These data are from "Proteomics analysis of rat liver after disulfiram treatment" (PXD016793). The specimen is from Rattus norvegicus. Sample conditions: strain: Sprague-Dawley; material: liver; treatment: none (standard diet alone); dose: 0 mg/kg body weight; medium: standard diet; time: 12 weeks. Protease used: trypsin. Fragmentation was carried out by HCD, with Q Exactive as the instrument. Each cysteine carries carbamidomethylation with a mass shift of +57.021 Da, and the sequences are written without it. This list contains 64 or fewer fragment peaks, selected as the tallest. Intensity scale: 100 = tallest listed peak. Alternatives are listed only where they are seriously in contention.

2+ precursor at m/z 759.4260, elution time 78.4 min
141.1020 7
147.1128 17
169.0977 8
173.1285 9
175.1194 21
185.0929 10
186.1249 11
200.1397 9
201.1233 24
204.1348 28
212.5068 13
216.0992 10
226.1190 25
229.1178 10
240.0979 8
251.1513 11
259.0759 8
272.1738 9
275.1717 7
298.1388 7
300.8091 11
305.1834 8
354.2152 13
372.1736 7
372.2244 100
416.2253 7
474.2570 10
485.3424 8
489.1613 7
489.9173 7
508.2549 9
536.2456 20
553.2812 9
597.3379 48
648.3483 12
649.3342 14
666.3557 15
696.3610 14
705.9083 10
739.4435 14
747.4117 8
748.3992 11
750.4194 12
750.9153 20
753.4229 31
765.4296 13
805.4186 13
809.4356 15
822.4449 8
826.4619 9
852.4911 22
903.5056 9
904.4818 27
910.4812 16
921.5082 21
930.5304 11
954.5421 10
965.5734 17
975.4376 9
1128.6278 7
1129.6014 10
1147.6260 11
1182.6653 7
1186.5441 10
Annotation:
372.22 → y4
597.34 → y6
753.42 → y8
204.13 → y2
904.48 → b9-NH3
226.12 → int. PQ
201.12 → int. SL
852.49 → y9
921.51 → b9
536.25 → b5-NH3
750.92 → p-NH3^2+
147.11 → y1
965.57 → y10
666.36 → b6
649.33 → b6-NH3
765.43 → b7
805.42 → b8-NH3
354.22 → y4-H2O
750.42 → p-H2O^2+
648.35 → b6-H2O
748.40 → b7-NH3
251.15 → int. LH
186.12 → y2-H2O
1129.60 → b11-NH3
216.10 → b2
553.28 → b5
173.13 → int. SL-CO
903.51 → b9-H2O
822.44 → b8
747.41 → b7-H2O
169.10 → int. PA
275.17 → y3
1128.63 → b11-H2O
141.10 → int. PA-CO
First choice: QSSLHLVGVPQPAGK (prob. 0.99)
Modifications: none
Theoretical neutral mass: 1516.8362 Da
Precursor error: +0.8 ppm
Explained intensity: 67%
Cleavages seen: 10 of 14
Protein match: Cytochrome P450, family 39, subfamily a, polypeptide 1 (Cyp39a1, D4AE09)
Protein positions: 412-426
Species: Rattus norvegicus
Order taken from the database: Q1-S2, S3-H5, P10-Q11